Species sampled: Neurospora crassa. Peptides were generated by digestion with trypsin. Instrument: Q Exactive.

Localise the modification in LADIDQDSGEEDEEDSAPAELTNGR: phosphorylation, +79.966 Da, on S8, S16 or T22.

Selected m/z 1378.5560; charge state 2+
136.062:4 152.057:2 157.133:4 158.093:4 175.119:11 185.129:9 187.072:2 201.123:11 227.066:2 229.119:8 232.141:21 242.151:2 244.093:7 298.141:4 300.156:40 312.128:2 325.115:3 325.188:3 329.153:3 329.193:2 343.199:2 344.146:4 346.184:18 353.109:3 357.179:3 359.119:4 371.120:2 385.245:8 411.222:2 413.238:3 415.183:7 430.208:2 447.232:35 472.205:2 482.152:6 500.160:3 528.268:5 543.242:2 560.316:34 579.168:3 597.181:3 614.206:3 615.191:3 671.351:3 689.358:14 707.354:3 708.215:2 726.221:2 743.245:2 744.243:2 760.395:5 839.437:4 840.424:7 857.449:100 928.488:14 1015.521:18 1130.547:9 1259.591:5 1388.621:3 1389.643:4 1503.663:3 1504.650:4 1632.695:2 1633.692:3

Site assignment: S8 (LADIDQDS(+79.97)GEEDEEDSAPAELTNGR). Looking at y10 at 1015.521, y11 at 1130.547 and y12 at 1259.591, the match is with S8, not with S16. Modification at S8 explains y4 at 447.232, y5 at 560.316 and y8 at 857.449; modification at T22 does not.

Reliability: 99%
Peaks accounted for: 157.133 is a2 | 158.093 is y1-NH3 | 175.119 is y1 | 185.129 is b2 | 187.072 is AD internal | 201.123 is DI-CO internal | 229.119 is DI internal | 232.141 is y2 | 244.093 is DQ internal | 298.141 is PAE internal | 300.156 is b3 | 329.153 is y3-NH3 | 344.146 is DID internal | 346.184 is y3 | 357.179 is IDQ internal | 359.119 is DQD internal | 385.245 is a4 | 411.222 is PAEL internal | 413.238 is b4 | 415.183 is ADID internal | 430.208 is y4-NH3 | 447.232 is y4 | 472.205 is DIDQ internal | 528.268 is b5 | 560.316 is y5 | 671.351 is y6-H2O | 689.358 is y6 | 760.395 is y7 | 839.437 is y8-H2O | 840.424 is y8-NH3 | 857.449 is y8 | 928.488 is y9 | 1015.521 is y10 | 1130.547 is y11 | 1259.591 is y12 | 1388.621 is y13 | 1503.663 is y14 | 1632.695 is y15 | 1633.692 is y15 iso1